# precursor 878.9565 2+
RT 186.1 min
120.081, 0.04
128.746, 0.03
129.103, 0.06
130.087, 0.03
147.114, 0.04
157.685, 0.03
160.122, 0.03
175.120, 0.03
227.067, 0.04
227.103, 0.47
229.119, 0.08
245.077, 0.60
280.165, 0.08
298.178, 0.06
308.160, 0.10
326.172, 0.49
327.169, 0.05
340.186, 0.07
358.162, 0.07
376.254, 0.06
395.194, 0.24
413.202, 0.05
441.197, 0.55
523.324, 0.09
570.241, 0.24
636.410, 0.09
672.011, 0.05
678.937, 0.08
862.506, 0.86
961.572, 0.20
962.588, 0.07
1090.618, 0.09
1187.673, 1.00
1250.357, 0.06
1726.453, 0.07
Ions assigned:
* 120.081 = Imm-F
* 129.103 = y1-H2O
* 130.087 = y1-NH3
* 147.114 = y1
* 227.067 = int DE-H2O
* 227.103 = int EP
* 229.119 = int LD
* 245.077 = int DE
* 298.178 = a3
* 308.160 = b3-H2O
* 326.172 = b3
* 340.186 = int PEI
* 358.162 = int LDE
* 376.254 = y3
* 413.202 = a4
* 441.197 = b4
* 523.324 = y4
* 570.241 = b5
* 636.410 = y5
* 862.506 = y7
* 961.572 = y8
* 1090.618 = y9
* 1187.673 = y10
Interpretation: [-17.0265]-QTLDEPEVPEIFTKK
Posterior probability: 99%
Modified residues: cyclisation to pyroglutamate on the N-terminus | Molecular formula: C80H125N17O27 | Precursor error: +3.1 ppm | Protein's organism: Homo sapiens | Order not shown by the fragments: Q1-L3, P9-E10, T13-K14

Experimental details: Taxon: Homo sapiens. Experimental condition: strain: HEK293T; material: cells; method: Q Exactive, data-dependent MS/MS. Digestion: trypsin. Precursor fragmentation: HCD.